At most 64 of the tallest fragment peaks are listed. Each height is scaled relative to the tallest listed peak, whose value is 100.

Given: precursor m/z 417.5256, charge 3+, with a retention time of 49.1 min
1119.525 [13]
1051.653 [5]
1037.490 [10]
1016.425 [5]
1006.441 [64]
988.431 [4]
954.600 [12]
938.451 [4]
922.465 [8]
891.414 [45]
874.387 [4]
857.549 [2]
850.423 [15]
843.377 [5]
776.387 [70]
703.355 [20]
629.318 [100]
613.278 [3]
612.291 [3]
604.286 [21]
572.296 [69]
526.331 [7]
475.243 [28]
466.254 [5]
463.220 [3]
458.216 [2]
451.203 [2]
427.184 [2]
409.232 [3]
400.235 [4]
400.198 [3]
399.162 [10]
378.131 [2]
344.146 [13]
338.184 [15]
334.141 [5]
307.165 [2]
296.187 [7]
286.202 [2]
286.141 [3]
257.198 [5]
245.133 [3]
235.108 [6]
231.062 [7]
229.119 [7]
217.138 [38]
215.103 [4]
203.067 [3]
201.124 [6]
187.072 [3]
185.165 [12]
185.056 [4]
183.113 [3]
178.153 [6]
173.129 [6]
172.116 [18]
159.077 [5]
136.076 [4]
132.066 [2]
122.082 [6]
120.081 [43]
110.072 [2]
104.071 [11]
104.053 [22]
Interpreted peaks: 338.18 (y2), 475.24 (y3), 572.30 (y4), 629.32 (y5), 776.39 (y6), 891.41 (y7), 1006.44 (y8), 1119.53 (y9), 245.13 (b2), 458.22 (y3-NH3), 612.29 (y5-NH3), 874.39 (y7-NH3), 988.43 (y8-H2O), 217.14 (a2), 201.12 (int(LD-CO)), 203.07 (int(DD-CO)), 229.12 (int(LD)), 231.06 (int(DD)), 344.15 (int(LDD)), 378.13 (int(DDF)), 104.05 (immonium M), 110.07 (immonium H), 120.08 (immonium F), 136.08 (immonium Y)
Candidate sequences: {"MLDDFGPHRY": 0.99}
Elemental formula: C56H79N15O16S
Theoretical neutral mass: 1249.5550 Da
Precursor mass error: -0.0 ppm
Bonds covered: 8 of 9
Protein match: Uroporphyrinogen decarboxylase (UROD, P06132)
Species: Homo sapiens
Precursor neutral mass: 1249.555 Da
Residues the ladder does not order: R9-Y10

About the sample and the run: The analysed material came from Homo sapiens. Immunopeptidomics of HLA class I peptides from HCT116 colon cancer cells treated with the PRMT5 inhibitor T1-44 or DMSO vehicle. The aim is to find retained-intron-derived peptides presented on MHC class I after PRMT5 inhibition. Experimental condition: strain: HCT116; material: colon cancer cells. Which protease was used? None; the peptides were measured undigested. Run on Orbitrap Fusion Lumos.